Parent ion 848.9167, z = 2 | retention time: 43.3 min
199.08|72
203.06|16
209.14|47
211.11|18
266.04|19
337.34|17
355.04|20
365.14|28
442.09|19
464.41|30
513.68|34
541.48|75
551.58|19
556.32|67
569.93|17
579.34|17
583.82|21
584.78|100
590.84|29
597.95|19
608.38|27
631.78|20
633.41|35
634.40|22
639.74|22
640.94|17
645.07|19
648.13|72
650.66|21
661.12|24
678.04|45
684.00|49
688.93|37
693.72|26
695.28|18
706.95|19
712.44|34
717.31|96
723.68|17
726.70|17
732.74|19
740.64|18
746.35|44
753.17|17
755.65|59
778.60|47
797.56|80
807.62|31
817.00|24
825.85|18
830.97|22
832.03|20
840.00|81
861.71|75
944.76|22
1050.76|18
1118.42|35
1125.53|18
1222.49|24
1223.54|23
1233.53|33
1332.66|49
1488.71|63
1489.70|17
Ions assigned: no assignments
Proposed peptide: not identified
Measured neutral mass: 1695.819 Da

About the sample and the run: Cleaved with trypsin. Spectra were recorded on Orbitrap Fusion using HCD fragmentation. Fragment masses are of low resolution, good to about 0.5 m/z.